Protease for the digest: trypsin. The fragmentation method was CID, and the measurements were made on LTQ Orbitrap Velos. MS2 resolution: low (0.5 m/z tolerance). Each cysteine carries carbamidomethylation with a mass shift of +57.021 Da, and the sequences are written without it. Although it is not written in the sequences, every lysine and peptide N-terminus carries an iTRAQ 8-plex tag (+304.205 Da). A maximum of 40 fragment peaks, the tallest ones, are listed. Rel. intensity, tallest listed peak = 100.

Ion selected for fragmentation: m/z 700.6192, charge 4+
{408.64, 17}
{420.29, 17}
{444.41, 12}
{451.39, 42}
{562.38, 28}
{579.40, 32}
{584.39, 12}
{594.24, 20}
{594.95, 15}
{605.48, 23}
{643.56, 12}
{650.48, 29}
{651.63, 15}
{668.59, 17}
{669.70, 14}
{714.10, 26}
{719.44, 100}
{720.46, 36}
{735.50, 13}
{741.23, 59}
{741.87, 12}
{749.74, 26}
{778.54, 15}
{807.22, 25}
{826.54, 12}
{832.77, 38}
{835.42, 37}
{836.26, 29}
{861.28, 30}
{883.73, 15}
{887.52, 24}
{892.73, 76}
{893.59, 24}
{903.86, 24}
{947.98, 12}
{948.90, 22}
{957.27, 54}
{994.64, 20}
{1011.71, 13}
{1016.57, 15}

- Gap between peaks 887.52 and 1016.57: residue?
  A residue mass of 129.04, that of glutamate (E), matches the observed gap of 129.05.

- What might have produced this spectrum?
  DANNPAENGDAKTDQAQK (confidence 99%)

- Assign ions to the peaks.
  [(719.44, "b4"), (892.73, "y11++"), (957.27, "y12++"), (451.39, "y1"), (835.42, "y10++"), (720.46, "b4 13C"), (579.40, "y2"), (650.48, "y3"), (562.38, "y2-NH3"), (714.10, "y7++"), (749.74, "y8++"), (807.22, "y9++"), (893.59, "y5"), (903.86, "b12++"), (887.52, "b6"), (605.48, "b3"), (994.64, "y6"), (420.29, "b1"), (778.54, "y4"), (651.63, "y3 13C"), (1016.57, "b7"), (883.73, "y11-H2O++"), (1011.71, "b14++")]

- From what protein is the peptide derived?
  Non-histone chromosomal protein HMG-17 (ENSRNOG00000068549, A0A8I6AC51, Rattus norvegicus), residues 65 to 82; number of other genes with the same peptide: 1.

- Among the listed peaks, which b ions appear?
  b1, b3, b4, b6, b7, b12 and b14.